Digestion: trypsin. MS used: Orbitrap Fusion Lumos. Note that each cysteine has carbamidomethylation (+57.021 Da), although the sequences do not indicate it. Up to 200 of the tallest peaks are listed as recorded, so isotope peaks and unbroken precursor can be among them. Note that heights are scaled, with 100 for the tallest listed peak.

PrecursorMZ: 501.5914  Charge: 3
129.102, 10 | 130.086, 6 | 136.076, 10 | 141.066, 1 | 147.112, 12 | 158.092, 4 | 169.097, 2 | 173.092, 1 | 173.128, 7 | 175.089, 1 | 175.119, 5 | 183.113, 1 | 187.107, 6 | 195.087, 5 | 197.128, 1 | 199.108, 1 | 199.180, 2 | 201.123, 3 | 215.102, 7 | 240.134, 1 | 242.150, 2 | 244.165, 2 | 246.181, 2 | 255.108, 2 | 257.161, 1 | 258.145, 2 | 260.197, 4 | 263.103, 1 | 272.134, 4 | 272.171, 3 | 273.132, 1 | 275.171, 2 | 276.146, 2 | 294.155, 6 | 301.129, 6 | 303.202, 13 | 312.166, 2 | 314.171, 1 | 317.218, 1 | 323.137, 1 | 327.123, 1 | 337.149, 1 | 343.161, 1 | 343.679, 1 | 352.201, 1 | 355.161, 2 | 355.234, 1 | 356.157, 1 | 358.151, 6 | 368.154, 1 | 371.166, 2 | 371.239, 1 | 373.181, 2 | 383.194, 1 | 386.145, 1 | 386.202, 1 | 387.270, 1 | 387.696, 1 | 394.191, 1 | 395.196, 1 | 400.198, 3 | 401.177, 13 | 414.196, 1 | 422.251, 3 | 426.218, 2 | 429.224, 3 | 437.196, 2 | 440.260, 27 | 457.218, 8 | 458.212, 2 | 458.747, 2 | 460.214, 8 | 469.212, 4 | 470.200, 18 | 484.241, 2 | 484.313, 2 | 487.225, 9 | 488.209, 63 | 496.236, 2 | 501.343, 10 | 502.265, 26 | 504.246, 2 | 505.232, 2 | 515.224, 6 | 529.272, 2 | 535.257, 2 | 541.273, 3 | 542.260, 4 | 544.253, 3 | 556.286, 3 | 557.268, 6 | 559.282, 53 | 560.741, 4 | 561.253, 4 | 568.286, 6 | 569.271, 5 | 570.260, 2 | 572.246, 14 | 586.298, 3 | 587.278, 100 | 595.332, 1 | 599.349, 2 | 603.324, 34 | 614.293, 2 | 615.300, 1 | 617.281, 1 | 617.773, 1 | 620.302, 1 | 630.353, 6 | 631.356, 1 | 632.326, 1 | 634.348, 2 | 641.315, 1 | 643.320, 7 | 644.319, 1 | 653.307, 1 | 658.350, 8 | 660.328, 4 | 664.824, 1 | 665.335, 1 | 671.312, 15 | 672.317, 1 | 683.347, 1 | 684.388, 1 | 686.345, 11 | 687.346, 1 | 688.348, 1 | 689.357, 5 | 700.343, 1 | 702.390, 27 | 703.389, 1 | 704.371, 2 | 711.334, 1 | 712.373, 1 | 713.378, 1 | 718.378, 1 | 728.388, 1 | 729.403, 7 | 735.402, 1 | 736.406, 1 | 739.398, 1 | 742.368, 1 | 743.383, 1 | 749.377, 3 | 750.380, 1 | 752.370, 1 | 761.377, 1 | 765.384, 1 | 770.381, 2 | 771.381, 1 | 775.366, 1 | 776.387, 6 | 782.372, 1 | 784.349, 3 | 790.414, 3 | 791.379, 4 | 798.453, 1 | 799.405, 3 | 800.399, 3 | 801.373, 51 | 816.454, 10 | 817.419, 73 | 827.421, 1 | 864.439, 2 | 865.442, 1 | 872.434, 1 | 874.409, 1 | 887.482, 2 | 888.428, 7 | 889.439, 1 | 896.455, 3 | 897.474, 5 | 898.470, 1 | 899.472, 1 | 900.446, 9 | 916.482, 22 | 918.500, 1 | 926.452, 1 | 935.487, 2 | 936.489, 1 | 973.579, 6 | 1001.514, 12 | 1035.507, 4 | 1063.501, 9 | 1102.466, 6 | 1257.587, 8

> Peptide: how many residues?
Length: 13 residues.

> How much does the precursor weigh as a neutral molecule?
Taking the proton mass 1.00728 off the m/z and then multiplying by 3 gives 1501.752 Da.

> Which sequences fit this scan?
* RDESVVDVYHGVK, 99%

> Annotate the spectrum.
587.278: b5, 817.419: y7, 488.209: b4, 559.282: a5, 801.373: b7, 603.324: y5, 440.260: y4, 702.390: y6, 916.482: y8, 470.200: b4-H2O, 303.202: y3, 401.177: b3, 147.112: y1, 686.345: b6, 136.076: immonium Y, 129.102: y1-H2O, 900.446: b8, 1063.501: b9, 658.350: a6, 460.214: a4, 1257.587: b11, 457.218: VYHG internal, 215.102: VD internal, 301.129: YH internal, 515.224: DVYH internal, 130.086: y1-NH3, 294.155: HGV internal, 358.151: YHG internal, 187.107: SV internal, 569.271: b5-H2O, 195.087: HG internal, 272.134: b2, 1035.507: a9, 799.405: y7-H2O, 784.349: b7-NH3, 422.251: y4-H2O, 800.399: y7-NH3, 400.198: VYH internal, 586.298: y5-NH3, 246.181: y2, 255.108: b2-NH3, 458.747: y8^2, 169.097: SV-H2O internal, 373.181: a3, 273.132: YH-CO internal, 703.389: y6 isotope, 314.171: VVD internal, 664.824: y12-H2O^2, 343.679: b6^2, 687.346: b6 isotope

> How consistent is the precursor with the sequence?
The m/z should be 501.5914 in theory, so the error is -0.1 ppm.

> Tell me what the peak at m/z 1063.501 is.
The identity of the m/z 1063.501 peak is b9: the first 9 residues (RDESVVDVY), charge 1+.

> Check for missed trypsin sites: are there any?
No cut occurred after R1, so the count is 1.